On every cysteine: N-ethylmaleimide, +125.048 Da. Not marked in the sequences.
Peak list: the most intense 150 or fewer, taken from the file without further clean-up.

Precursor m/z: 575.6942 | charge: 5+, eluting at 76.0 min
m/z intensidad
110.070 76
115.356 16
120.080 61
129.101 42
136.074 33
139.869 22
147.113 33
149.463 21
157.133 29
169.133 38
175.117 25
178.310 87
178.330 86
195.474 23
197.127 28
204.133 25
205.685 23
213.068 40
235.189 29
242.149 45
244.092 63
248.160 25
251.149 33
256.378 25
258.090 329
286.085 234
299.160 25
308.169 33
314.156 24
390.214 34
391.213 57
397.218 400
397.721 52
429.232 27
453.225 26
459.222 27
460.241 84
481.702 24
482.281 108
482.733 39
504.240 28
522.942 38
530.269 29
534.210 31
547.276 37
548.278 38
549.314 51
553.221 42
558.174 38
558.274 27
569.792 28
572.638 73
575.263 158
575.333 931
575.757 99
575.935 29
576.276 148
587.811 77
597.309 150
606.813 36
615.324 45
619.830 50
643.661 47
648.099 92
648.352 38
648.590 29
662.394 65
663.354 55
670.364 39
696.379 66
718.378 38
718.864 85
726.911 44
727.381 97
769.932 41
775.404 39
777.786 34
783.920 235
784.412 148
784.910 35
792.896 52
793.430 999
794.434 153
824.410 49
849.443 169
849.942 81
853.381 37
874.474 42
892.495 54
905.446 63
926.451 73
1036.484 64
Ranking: {"GCIQLGHIPDIHNTINMVPVDHVAR": "fairly high, 90%"}
PTMs: only the fixed ones; Calculated monoisotopic mass: 2873.4429 Da; Matched intensity: 44%; Cleavages seen: 9 of 24; Residues whose order the peaks leave open: G1-C2, I3-D10, I11-N16, H22-A24
Identified fragments:
793.430	y7
397.218	y7 2+
258.090	a2
286.085	b2
849.443	y15-H2O 2+
794.434	y7 isotope
597.309	y5
482.281	y4
849.942	y15-H2O 2+ isotope
110.070	imm H
926.451	b16 2+
572.638	y15 3+
696.379	y6
892.495	y8
792.896	y14-H2O 2+
397.721	y7 2+ isotope
242.149	internal IQ
874.474	y8-H2O
169.133	internal VP-CO
548.278	internal PVDHV
308.169	internal LGH
251.149	internal HI
197.127	internal VP
299.160	y5 2+
175.117	y1

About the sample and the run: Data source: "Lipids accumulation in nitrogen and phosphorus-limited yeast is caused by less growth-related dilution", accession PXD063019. The study's record names Yarrowia lipolytica and Rhodotorula toruloides. Sample details: strain: IFO0880; material: cells; method: label-free data-dependent acquisition, Orbitrap Fusion Lumos. Cleavage enzyme: trypsin. For these spectra the fragmentation method was HCD.